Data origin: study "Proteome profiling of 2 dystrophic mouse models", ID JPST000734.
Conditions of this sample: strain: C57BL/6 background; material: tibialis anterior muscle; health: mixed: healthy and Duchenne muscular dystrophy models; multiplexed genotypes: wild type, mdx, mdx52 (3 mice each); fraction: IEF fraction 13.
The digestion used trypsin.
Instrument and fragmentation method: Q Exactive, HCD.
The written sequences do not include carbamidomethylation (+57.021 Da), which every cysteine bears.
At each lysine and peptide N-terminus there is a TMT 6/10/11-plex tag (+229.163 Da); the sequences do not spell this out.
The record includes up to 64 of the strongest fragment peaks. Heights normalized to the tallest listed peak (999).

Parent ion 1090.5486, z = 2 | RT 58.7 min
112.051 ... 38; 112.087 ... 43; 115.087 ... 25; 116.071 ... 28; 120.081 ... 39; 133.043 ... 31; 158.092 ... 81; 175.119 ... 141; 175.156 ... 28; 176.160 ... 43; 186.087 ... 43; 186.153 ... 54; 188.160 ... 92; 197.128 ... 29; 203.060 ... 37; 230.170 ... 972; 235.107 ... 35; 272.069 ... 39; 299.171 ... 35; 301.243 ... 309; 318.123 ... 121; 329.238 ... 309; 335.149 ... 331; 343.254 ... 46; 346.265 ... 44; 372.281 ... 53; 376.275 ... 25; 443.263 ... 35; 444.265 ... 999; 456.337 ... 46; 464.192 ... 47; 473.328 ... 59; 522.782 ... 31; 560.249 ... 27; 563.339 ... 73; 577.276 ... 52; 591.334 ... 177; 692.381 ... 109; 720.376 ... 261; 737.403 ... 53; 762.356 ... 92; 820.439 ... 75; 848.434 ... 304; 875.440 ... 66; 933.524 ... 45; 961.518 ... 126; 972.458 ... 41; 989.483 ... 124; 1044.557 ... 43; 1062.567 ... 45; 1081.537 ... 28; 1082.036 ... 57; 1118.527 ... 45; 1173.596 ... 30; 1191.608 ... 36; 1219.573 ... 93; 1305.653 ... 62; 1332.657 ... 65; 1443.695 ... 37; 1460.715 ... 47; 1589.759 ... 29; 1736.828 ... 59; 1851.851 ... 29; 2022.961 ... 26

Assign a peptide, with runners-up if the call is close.
VDFEQLTENLGQLECR
Posterior probability: 0.99

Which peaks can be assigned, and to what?
112.087 imm. R-NH3, 120.081 imm. F, 133.043 imm. C(cam), 158.092 y1-NH3, 175.119 y1, 186.087 GQ internal, 230.170 cleaved tag, 299.171 LGQ internal, 301.243 a1, 318.123 y2-NH3, 329.238 b1, 335.149 y2, 444.265 b2, 464.192 y3, 560.249 y4-NH3, 563.339 a3, 577.276 y4, 591.334 b3, 692.381 a4, 720.376 b4, 762.356 y6, 820.439 a5, 848.434 b5, 875.440 y7, 933.524 a6, 961.518 b6, 972.458 y8-NH3, 989.483 y8, 1044.557 b7-H2O, 1062.567 b7, 1081.537 parent-H2O^2+, 1082.036 parent-NH3^2+, 1118.527 y9, 1173.596 b8-H2O, 1191.608 b8, 1219.573 y10, 1305.653 b9, 1332.657 y11, 1443.695 y12-NH3, 1460.715 y12, 1589.759 y13, 1736.828 y14, 1851.851 y15

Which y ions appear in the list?
y1, y2, y3, y4, y6, y7, y8, y9, y10, y11, y12, y13, y14 and y15.

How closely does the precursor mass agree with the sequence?
The theoretical value, m/z 1090.5464, yields a relative error of +2.0 ppm.

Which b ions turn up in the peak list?
b1, b2, b3, b4, b5, b6, b7, b8 and b9.

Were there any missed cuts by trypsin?
Count: 0.